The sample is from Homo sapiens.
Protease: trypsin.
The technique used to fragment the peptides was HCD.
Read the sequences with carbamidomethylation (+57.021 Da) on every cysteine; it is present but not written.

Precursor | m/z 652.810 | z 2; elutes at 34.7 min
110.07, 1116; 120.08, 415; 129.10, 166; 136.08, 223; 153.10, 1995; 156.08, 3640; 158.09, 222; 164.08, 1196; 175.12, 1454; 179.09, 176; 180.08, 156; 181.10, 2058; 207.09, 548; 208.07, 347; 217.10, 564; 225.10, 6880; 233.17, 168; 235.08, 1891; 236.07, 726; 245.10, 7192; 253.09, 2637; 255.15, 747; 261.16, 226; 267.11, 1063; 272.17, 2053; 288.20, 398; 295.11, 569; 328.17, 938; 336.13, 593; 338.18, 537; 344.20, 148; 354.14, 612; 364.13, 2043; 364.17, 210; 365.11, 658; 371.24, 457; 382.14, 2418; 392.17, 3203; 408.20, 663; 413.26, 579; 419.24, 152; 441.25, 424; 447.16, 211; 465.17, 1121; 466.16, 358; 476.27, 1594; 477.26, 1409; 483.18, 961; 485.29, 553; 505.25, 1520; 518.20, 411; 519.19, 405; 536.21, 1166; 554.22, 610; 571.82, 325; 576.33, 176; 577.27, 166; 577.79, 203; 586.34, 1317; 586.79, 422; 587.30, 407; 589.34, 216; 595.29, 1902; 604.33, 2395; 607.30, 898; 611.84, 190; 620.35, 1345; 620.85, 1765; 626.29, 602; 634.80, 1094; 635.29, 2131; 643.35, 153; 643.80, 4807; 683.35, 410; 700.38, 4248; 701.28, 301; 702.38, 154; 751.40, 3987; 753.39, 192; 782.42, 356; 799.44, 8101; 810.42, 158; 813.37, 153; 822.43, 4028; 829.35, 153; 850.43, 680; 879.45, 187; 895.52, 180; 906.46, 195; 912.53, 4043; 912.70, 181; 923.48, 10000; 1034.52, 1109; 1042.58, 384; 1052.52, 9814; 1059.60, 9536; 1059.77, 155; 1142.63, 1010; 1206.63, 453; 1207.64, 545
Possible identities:
- N(deam)HETAFQGMLR - 99%
Modified residues: deamidation on N1
Chemical formula: C55H85N17O18S
Monoisotopic mass: 1303.5979 Da
Source protein: Induced myeloid leukemia cell differentiation protein Mcl-1 (MCL1, Q07820)
Position in protein: 223-233
Organism: Homo sapiens
Neutral mass: 1303.605 Da
Order not shown by the fragments: none
Interpreted peaks:
ion	m/z
Imm-H	110.07
Imm-F	120.08
y1-NH3	158.09
y1	175.12
a2	225.10
b2-H2O	235.08
b2-NH3	236.07
b2	253.09
y2	288.20
a3	354.14
b3-H2O	364.13
b3-NH3	365.11
b3	382.14
y3	419.24
b4-H2O	465.17
y4	476.27
b4	483.18
b5-H2O	536.21
b5	554.22
y5-NH3	587.30
y10++	595.29
y5	604.33
precursor-H2O++	643.80
y6	751.40
y7	822.43
b7	829.35
y8	923.48
y9-H2O	1034.52
y9	1052.52